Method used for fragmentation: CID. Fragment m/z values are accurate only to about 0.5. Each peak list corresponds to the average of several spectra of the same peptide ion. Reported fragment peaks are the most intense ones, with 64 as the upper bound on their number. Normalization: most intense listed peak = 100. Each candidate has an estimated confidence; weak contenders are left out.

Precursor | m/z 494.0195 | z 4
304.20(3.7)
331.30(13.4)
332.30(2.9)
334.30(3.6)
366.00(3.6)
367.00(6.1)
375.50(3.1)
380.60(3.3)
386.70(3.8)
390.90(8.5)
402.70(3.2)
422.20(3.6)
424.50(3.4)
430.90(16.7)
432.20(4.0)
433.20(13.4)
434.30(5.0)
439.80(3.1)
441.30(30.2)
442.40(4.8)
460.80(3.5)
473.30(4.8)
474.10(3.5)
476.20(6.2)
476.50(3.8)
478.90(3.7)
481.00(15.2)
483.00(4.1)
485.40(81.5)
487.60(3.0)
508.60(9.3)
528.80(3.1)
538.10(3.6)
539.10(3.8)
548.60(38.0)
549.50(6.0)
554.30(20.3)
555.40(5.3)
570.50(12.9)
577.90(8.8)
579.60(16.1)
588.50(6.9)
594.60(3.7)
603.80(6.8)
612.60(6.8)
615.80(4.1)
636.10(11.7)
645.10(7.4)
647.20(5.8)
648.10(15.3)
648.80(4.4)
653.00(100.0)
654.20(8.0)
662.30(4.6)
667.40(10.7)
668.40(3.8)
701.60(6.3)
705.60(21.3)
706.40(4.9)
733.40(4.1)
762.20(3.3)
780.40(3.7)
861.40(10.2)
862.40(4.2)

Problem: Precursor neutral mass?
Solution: With 1.00728 as the proton mass, (m/z − 1.00728) × 4 = 1972.049 Da.

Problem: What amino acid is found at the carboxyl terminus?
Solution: Arginine (R).

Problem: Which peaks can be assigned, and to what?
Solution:
304.20 y2 +ER
441.30 y3 +H
554.30 y4 +L
667.40 y5 +L
780.40 y6 +L
390.90 y6^2+
548.60 y9^2+ +LTT
648.10 y11^2+ +AQ
705.60 y12^2+ +D
508.60 y13^3+ +I
577.90 y15^3+ +AH
433.20 b4-H2O
430.90 b8-H2O^2+
434.30 b4-H2O M+1
442.40 y3 M+1
555.40 y4 M+1
668.40 y5 M+1

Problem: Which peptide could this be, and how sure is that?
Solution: {"QNAHIDAQLTTLLLHER": "firm"}

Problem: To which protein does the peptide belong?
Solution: DNA-directed RNA polymerase I subunit rpa1 (rpa1, P15398), residues 195 to 211.

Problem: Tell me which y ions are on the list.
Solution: y2, y3, y4, y5, y6, y9, y11, y12, y13 and y15.